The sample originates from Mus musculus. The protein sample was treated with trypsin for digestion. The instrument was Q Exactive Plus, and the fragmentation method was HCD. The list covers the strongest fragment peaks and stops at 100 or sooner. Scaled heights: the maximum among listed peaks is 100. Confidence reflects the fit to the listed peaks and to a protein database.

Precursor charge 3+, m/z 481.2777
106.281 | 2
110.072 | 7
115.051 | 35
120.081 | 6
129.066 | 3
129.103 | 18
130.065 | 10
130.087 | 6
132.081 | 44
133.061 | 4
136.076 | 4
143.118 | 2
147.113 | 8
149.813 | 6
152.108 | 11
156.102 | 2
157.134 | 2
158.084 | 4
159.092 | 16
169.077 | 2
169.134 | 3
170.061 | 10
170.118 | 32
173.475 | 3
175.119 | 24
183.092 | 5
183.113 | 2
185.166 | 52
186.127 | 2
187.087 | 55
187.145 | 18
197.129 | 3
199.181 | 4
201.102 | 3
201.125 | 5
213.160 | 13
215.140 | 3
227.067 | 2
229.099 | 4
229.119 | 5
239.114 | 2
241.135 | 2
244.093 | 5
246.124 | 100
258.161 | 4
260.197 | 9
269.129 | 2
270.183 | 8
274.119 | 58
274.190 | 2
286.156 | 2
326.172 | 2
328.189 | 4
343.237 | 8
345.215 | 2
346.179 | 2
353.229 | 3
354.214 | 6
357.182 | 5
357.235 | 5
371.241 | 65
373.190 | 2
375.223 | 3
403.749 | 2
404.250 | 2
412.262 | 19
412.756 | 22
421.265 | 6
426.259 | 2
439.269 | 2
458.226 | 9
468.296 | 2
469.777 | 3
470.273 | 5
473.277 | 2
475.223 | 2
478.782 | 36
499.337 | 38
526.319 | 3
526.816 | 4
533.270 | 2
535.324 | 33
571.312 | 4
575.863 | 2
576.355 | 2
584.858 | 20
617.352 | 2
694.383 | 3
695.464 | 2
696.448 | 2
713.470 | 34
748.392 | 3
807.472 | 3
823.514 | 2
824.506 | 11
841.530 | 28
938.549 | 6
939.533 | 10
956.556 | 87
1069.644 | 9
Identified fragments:
- imm W, 159.09
- internal PV-CO, 169.13
- y1, 175.12
- internal VI-CO, 185.17
- y3^2, 186.13
- internal PV, 197.13
- internal ID-CO, 201.13
- internal VI, 213.16
- internal ID, 229.12
- internal DQ, 244.09
- a2, 246.12
- internal WV-CO, 258.16
- b2, 274.12
- y2, 274.19
- internal WV, 286.16
- internal VID, 328.19
- internal K[hydroxyisobutyryl]K, 343.24
- y3-H2O, 353.23
- y3-NH3, 354.21
- y5^2, 357.24
- y3, 371.24
- b3, 373.19
- y6-NH3^2, 412.76
- y6^2, 421.27
- internal DQK[hydroxyisobutyryl], 458.23
- y7-H2O^2, 469.78
- y7-NH3^2, 470.27
- y7^2, 478.78
- y4, 499.34
- y8-H2O^2, 526.32
- y8^2, 535.32
- internal IDQK[hydroxyisobutyryl], 571.31
- y9^2, 584.86
- y5-NH3, 696.45
- y5, 713.47
- y6-NH3, 824.51
- y6, 841.53
- y7-H2O, 938.55
- y7-NH3, 939.53
- y7, 956.56
- y8, 1069.64
Likeliest peptide: SWVIDQK[hydroxyisobutyryl]KPVR
Conf.: very likely, 90%
Molecular formula: C66H108N18O18; Calculated mass: 1440.8089 Da; Bond coverage: 9 of 10; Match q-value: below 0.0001; Source protein: Obg-like ATPase 1 (Ola1, Q9CZ30); Position in protein: 191-201; Taxon: Mus musculus; Order not shown by the fragments: S1-W2